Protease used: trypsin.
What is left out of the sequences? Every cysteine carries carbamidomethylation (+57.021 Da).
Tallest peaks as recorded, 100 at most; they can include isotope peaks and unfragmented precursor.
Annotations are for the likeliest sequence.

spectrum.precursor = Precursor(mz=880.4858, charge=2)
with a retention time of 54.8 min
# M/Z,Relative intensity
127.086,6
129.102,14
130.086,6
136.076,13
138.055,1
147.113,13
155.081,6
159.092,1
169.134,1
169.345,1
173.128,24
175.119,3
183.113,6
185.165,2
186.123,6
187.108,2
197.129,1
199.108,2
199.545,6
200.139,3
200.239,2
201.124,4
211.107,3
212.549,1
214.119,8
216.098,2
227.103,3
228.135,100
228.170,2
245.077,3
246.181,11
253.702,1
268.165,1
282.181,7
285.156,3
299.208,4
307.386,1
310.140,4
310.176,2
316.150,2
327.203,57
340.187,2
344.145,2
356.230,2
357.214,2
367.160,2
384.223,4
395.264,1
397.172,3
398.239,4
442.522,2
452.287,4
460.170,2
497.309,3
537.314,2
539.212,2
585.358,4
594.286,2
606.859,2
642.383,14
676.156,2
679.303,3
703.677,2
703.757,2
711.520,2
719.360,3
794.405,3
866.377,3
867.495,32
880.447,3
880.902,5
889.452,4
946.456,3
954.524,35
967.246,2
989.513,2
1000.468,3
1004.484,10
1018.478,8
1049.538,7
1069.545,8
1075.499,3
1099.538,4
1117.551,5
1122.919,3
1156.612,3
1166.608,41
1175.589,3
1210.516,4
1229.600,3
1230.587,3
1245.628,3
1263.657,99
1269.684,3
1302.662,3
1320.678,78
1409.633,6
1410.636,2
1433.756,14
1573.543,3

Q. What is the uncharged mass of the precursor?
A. 1758.957 Da, obtained as 2 × (m/z − 1.00728).

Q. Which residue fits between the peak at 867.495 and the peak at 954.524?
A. The difference is 87.029, which corresponds to serine (S), residue mass 87.032.

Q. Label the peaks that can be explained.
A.
- y1 +K, 147.11
- y2 +V, 246.18
- y5 +PLE, 585.36
- y6 +G, 642.38
- y8 +PQ, 867.50
- y9 +S, 954.52
- y10 +D, 1069.55
- y11 +P, 1166.61
- y12 +P, 1263.66
- y13 +G, 1320.68
- y14 +L, 1433.76
- b2 +IN, 228.14
- b3 +V, 327.20
- b5 +LG, 497.31
- y1-H2O, 129.10
- y1-NH3, 130.09
- y2-H2O, 228.17
- y3-H2O, 357.21
- y13-H2O, 1302.66
- b2-NH3, 211.11
- b3-NH3, 310.18
- a2, 200.14
- a3, 299.21
- internal-GP-CO, 127.09
- internal-GP, 155.08
- internal-NV-CO, 186.12
- internal-NV, 214.12
- internal-LGP, 268.17
- internal-PPD, 310.14
- internal-PLE, 340.19
- internal-GPPD, 367.16
- internal-NVLG, 384.22
- internal-PPDS, 397.17

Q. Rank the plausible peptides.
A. INVLGPPDSPQGPLEVK [secure, 99%]
Probably mixed in: TVDEVLHHFESDPENGLSDEQIK [z=3] - b2 201.12, b3 316.15, y6 719.36, b7 794.41, y11 1229.60, b12 1409.63